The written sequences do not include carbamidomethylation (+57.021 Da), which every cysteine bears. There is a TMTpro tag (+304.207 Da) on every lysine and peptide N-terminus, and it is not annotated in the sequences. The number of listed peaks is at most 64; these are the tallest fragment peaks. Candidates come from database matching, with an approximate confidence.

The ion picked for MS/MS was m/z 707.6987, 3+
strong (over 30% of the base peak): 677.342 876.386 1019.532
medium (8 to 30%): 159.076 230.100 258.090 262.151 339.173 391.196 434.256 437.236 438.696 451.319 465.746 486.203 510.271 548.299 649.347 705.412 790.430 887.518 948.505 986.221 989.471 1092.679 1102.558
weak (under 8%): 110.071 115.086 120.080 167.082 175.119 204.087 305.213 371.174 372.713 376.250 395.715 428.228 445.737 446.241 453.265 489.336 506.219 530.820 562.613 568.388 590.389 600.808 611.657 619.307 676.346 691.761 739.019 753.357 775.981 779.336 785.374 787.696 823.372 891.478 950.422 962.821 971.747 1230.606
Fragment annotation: TG internal = 159.076, y1 = 175.119, PC internal = 258.090, y2 = 262.151, whole tag = 305.213, LPC internal = 371.174, y3 = 391.196, b1 = 434.256, y7++ = 438.696, PCLD internal = 486.203, y4 = 506.219, b2 = 548.299, y5 = 619.307, a3 = 649.347, b3 = 677.342, y6 = 779.336, b4 = 790.430, y7 = 876.386, b5 = 891.478, b6 = 948.505, y8 = 989.471, b7 = 1019.532, y9 = 1102.558, y11 = 1230.606
Peptide call: ENEITGALLPCLDESR (0.99)
Modified residues: only the fixed ones
Molecular formula: C83[13C]7H150N22[15N]2O32S
Mass error: -0.1 ppm
Bond coverage: 15 of 15
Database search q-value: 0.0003
Protein: Deoxynucleoside triphosphate triphosphohydrolase SAMHD1 (SAMHD1, Q9Y3Z3)
Neutral mass: 2120.074 Da

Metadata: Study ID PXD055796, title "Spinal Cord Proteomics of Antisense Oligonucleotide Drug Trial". The sample analysed here came from Homo sapiens. Proteolysis: trypsin. MS2 spectra: HCD, acquired on Orbitrap Astral.